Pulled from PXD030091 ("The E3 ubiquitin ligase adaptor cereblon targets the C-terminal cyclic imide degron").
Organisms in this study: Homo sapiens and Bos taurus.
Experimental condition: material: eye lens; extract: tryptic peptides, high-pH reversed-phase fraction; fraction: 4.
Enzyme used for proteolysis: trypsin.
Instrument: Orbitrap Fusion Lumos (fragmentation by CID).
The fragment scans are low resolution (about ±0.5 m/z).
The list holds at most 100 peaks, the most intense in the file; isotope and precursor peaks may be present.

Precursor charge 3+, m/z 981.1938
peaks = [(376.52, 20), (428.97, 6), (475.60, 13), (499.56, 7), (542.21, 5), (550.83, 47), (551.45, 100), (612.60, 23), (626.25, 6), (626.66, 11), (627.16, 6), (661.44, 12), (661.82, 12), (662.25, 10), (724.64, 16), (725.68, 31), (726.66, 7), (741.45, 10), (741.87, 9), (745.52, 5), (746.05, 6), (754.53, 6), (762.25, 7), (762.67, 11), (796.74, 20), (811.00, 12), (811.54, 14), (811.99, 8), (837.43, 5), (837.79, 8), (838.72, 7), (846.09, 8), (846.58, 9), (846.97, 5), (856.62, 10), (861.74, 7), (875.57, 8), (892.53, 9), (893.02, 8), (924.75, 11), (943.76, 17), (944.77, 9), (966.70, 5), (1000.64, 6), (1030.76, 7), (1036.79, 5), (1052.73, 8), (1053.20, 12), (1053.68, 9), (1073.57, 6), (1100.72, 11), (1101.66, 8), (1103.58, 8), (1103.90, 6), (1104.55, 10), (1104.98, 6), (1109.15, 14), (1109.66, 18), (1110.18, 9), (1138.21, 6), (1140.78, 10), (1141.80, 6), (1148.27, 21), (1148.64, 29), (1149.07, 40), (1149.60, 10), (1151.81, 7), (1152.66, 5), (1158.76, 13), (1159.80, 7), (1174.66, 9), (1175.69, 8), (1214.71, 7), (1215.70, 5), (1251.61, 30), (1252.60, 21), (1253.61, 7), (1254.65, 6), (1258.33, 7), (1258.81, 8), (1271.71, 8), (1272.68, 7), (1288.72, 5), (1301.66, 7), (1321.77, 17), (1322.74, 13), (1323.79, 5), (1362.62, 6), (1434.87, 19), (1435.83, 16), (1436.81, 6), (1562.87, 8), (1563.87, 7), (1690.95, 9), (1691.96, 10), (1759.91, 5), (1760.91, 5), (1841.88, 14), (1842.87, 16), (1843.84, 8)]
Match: [+229.1629]-GLVLIAFSQYLQQC[+47.9847]PFDEHVK[+229.1629] - 0.90
Modifications: a TMT 6/10/11-plex tag on the N-terminus, trioxidation on C14 and a TMT 6/10/11-plex tag on K21; Formula: C129[13C]8H211N29[15N]2O38S; Calculated mass: 2940.5461 Da; Mass error: +4.6 ppm; From protein: Albumin (ALB, P02769); Position in protein: 45-65; Species: Bos taurus; Residues the ladder does not order: G1-L2, P15-F16, E18-H19
Peak assignments: y_1 = 376.52 | y_5(2+) = 428.97 | y_2 = 475.60 | b_3 = 499.56 | y_7(2+) = 550.83 | y_3 or b_4 = 612.60 | y_8(2+) = 626.66 | b_10(2+) = 661.82 | y_4-NH3 = 724.64 | b_5 = 725.68 | b_5 M+1 = 726.66 | y_4 = 741.45 | y_10-H2O(2+) = 745.52 | y_10(2+) = 754.53 | b_6 = 796.74 | y_11(2+) = 811.00 | b_13(2+) = 846.09 | y_5 = 856.62 | y_12(2+) = 892.53 | b_7 = 943.76 | b_7 M+1 = 944.77 | b_8 = 1030.76 | y_15(2+) = 1073.57 | y_7 = 1100.72 | y_7 M+1 = 1101.66 | y_16(2+) = 1109.15 | b_9-H2O = 1140.78 | b_9 = 1158.76 | b_9 M+1 = 1159.80 | y_8 = 1251.61 | y_8 M+1 = 1252.60 | y_19(2+) = 1271.71 | b_10 = 1321.77 | b_10 M+1 = 1322.74 | b_11 = 1434.87 | b_11 M+1 = 1435.83 | b_12 = 1562.87 | b_12 M+1 = 1563.87 | b_13 = 1690.95 | b_13 M+1 = 1691.96